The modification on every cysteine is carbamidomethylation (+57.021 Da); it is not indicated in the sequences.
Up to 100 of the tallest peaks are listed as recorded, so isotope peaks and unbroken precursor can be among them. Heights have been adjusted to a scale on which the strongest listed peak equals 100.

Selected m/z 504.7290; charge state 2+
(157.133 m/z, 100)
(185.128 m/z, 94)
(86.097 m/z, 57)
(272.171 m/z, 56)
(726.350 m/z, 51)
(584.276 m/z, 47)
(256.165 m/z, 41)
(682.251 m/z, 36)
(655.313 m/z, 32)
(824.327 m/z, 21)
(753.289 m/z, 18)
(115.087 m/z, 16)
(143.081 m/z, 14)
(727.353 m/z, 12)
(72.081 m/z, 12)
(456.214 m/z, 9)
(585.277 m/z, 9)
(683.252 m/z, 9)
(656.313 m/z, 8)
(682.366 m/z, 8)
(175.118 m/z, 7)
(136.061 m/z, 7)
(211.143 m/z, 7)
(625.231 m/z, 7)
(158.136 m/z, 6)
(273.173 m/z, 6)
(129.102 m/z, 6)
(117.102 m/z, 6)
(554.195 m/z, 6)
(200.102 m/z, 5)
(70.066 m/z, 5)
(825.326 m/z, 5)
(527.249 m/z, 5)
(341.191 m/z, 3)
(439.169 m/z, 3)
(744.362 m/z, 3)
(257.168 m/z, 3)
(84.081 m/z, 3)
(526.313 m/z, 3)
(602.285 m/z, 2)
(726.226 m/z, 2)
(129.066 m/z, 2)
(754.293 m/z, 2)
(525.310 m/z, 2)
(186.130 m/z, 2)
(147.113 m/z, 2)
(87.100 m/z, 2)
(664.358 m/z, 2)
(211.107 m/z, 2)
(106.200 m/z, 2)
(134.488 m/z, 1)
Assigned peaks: y1+ +R 175.118; y2+ +P 272.171; y3+ +S(ph) 439.169; y4+ +D 554.195; y5+ +A 625.231; y6+ +G 682.251; y7+ +A 753.289; y8+ +A 824.327; b2+ +AL 185.128; b3+ +A 256.165; y3-H3PO4+ 341.191; y4-H3PO4+ 456.214; y6-H3PO4+ 584.276; y7-H3PO4+ 655.313; y8-H3PO4+ 726.350; a2+ 157.133; int AA-CO 115.087; int AG 129.066; int AA 143.081; int AAG 200.102; imm(P) 70.066; imm(L/I) 86.097; imm(L/I) M+1 87.100; a2+ M+1 158.136; b2+ M+1 186.130; b3+ M+1 257.168; y2+ M+1 273.173; y6-H3PO4+ M+1 585.277; y7-H3PO4+ M+1 656.313; y6+ M+1 683.252; y8-H3PO4+ M+1 727.353; y7+ M+1 754.293; y8+ M+1 825.326
Peptide call: ALAAGADS(ph)PR (very strong, 99%)
Modified residues: phosphorylation on S8 | Chemical formula: C38H66N13O17P | Theoretical neutral mass: 1007.4437 Da | Precursor mass error: -0.3 ppm | Explained intensity: 90% | Backbone bonds with an ion: 8 of 9 | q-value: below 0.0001 | Stretches of unproven order: A1-L2

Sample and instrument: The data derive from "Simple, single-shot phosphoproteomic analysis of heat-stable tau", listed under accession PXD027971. The study covers Macaca mulatta and Rattus norvegicus. Sample details: material: dorsolateral prefrontal cortex; time: 25.3 years of age; age group: aged; extract: heat-stable fraction, TiO2 phosphopeptide enrichment. Protein cleavage by trypsin. Instrument used: Q Exactive.